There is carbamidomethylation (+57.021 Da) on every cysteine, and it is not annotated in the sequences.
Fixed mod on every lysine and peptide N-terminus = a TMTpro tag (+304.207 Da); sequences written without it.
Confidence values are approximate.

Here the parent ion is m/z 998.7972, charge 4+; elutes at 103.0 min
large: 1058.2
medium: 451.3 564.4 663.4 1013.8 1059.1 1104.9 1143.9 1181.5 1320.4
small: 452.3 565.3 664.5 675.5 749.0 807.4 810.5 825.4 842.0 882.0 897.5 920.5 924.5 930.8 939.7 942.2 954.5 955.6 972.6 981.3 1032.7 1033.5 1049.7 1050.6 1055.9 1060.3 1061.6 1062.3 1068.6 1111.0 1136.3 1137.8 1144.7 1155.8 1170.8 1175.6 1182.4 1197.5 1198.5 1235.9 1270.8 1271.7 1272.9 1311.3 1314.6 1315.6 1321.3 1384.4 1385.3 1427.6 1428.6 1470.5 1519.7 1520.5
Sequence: EEMLLNSDIFWKPQEAVQGDVGSFVLK (0.99)
PTMs: only the fixed ones; Elemental formula: C164[13C]21H290N36[15N]6O52S; Mass error: +0.3 ppm; Share of listed intensity explained: 52%; Bonds covered: 15 of 26; Source protein: 2-hydroxyacyl-CoA lyase 2 (ILVBL, A1L0T0); Protein positions: 378-404; Taxon: Homo sapiens; Observed mass: 3991.160 Da
Assigned peaks: 451.3: y1+ +K, 564.4: y2+ +L, 663.4: y3+ +V, 810.5: y4+ +F, 897.5: y5+ +S, 954.5: y6+ +G, 939.7: y15++, 1155.8: y16++ +K, 1143.9: y25+++, 807.4: b4+, 920.5: b5+ +L, 1058.2: b12++, 1170.8: b14++ +PQ, 1270.8: b16++ +EA, 1320.4: b17++ +V, 1384.4: b18++ +Q, 452.3: y1+ 13C, 565.3: y2+ 13C, 664.5: y3+ 13C, 955.6: y6+ 13C

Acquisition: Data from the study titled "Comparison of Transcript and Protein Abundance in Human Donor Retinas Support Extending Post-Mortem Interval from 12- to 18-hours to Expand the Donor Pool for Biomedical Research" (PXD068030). The sample was prepared from Homo sapiens. Experimental condition: material: retina (macular punch inferior to fovea); mixed in multiplex: post-mortem interval 12 h and 18 h, 7 donors; fraction: high pH fraction 31% acetonitrile. Digestion of the proteins employed trypsin. Mass spectrometer: Orbitrap Eclipse. Fragmentation method: CID. Fragments were measured at unit resolution, so match them within 0.5 m/z.